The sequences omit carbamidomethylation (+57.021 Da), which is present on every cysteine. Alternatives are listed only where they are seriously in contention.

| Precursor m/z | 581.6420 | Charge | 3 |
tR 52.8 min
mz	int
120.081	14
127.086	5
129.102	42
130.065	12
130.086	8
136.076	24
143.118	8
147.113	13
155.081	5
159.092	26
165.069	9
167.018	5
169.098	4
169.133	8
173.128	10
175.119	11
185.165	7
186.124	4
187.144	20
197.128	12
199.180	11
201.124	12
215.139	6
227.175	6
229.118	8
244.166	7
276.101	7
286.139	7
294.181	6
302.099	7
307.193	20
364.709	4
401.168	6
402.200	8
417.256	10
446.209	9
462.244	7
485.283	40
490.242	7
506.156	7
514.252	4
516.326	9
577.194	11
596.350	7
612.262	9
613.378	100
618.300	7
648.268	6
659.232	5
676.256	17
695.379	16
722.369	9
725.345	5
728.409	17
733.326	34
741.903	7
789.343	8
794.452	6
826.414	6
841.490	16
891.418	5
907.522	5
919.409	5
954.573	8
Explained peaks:
  129.10 y1-H2O
  130.09 y1-NH3
  147.11 y1
  276.10 b2
  286.14 int(DAV)
  302.10 int(DDA)
  307.19 y5++
  364.71 y6++
  401.17 int(DDAV)
  417.26 y3
  506.16 b4
  516.33 y4
  577.19 b5
  596.35 y5-NH3
  612.26 b6-CH4SO
  613.38 y5
  648.27 a6
  659.23 b6-NH3
  676.26 b6
  725.35 b7-CH4SO
  728.41 y6
  789.34 b7
  841.49 y7
  954.57 y8
Sequences that fit:
- M[+15.9949]QDDAVIILDPVNRK [high]
PTMs: oxidation on M1
Chemical formula: C74H127N21O25S
Calculated mass: 1741.9033 Da
Precursor mass error: +0.5 ppm
Intensity explained: 46%
Bonds covered: 11 of 14
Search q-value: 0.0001

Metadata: Enzyme: trypsin. Recorded with HCD fragmentation (instrument: Q Exactive).